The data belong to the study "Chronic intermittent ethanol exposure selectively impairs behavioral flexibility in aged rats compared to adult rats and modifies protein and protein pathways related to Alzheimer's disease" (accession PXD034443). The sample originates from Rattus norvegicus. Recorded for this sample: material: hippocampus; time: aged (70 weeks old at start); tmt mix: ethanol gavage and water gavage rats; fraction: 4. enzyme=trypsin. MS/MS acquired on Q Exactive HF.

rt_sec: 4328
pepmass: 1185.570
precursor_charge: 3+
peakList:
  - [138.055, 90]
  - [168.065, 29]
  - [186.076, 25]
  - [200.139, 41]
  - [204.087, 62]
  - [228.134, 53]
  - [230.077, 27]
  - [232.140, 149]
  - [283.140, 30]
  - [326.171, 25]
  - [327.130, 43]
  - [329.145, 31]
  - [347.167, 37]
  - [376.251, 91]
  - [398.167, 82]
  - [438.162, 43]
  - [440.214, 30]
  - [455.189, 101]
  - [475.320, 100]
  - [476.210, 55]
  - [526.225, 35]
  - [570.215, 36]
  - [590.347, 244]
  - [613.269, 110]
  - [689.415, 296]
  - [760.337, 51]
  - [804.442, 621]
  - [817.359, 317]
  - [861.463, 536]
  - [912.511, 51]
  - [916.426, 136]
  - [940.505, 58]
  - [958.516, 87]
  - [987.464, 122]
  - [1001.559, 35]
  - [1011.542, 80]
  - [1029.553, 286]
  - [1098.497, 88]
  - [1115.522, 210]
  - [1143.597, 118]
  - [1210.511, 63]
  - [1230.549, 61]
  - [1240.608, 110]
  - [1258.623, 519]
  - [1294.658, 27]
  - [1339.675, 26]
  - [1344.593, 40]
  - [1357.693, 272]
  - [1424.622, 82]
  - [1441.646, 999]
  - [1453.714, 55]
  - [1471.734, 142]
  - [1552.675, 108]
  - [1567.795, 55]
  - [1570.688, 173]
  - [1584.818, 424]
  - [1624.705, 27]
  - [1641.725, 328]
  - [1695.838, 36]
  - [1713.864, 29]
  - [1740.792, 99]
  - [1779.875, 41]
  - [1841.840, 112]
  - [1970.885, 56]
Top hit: (tmtpro)-AVDVDGPANDVNLETVAEPNDQAVGFHEN(deam)GR
How sure: almost certain
Molecular formula: C144[13C]7H233N41[15N]2O56
Calculated monoisotopic mass: 3553.6882 Da
Cleavages seen: 29 of 30
Protein: non-specific serine/threonine protein kinase (Slk, A6JHQ8)
Taxon: Rattus norvegicus
Neutral mass: 3553.688 Da
Peak identities: 232.140 [y2]; 347.167 [y3]; 476.210 [y4]; 613.269 [y5]; 760.337 [y6]; 817.359 [y7]; 916.426 [y8]; 987.464 [y9]; 1115.522 [y10]; 1230.549 [y11]; 1344.593 [y12]; 1441.646 [y13]; 1570.688 [y14]; 1641.725 [y15]; 1740.792 [y16]; 1841.840 [y17]; 1970.885 [y18]; 376.251 [b1]; 475.320 [b2]; 590.347 [b3]; 689.415 [b4]; 804.442 [b5]; 861.463 [b6]; 958.516 [b7]; 1029.553 [b8]; 1143.597 [b9]; 1258.623 [b10]; 1357.693 [b11]; 1471.734 [b12]; 1584.818 [b13]; 1713.864 [b14]; 1098.497 [y10-NH3]; 1424.622 [y13-NH3]; 1552.675 [y14-H2O]; 1624.705 [y15-NH3]; 940.505 [b7-H2O]; 1011.542 [b8-H2O]; 1240.608 [b10-H2O]; 1339.675 [b11-H2O]; 1453.714 [b12-H2O]; 1567.795 [b13-NH3]; 1695.838 [b14-H2O]; 1001.559 [a8]; 200.139 [int(NL-CO)]; 228.134 [int(NL)]; 230.077 [int(ND)]; 283.140 [int(PAN)]; 327.130 [int(PND)]; 329.145 [int(NDV)]; 398.167 [int(PAND)]; 455.189 [int(PNDQ)]; 526.225 [int(PNDQA)]